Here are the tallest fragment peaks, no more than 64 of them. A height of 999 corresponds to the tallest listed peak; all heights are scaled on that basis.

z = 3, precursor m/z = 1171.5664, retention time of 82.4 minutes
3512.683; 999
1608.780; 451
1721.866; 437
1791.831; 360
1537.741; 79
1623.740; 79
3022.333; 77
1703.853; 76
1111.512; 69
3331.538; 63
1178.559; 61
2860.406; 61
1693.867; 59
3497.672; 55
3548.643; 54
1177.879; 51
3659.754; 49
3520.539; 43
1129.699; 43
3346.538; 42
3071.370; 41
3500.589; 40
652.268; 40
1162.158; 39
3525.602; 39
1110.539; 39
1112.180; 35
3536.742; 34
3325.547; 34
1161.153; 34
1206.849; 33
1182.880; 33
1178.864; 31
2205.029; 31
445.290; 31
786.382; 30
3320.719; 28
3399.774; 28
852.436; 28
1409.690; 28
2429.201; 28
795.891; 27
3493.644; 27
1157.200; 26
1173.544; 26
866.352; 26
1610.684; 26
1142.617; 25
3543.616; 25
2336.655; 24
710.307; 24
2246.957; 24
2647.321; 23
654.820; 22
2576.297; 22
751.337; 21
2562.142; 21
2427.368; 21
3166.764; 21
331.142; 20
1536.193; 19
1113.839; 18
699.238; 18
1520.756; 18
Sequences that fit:
#1 NHLESEPISTTVTQAIPAPTNLNFADVGSDSMR (probable)
Modified residues: none | Error: -3.3 ppm | Explained intensity: 65% | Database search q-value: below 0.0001
Matched peaks:
3512.683	precursor
1608.780	b15
1721.866	b16
1791.831	y17
1537.741	b14
1623.740	y15
1703.853	b16-H2O
1693.867	a16
652.268	y6
2205.029	y21
852.436	b16-H2O(2+)
1409.690	b13
2429.201	b23
795.891	b15-H2O(2+)
866.352	y8
710.307	b6
2647.321	b25
654.820	b12(2+)
2576.297	b24
751.337	y7

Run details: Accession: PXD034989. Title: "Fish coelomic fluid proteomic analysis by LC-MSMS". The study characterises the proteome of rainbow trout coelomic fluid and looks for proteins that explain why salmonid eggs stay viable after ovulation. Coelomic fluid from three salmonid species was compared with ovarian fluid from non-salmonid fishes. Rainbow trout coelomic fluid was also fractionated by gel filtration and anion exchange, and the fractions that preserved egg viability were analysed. Cleaved with trypsin. The instrument used was timsTOF Pro.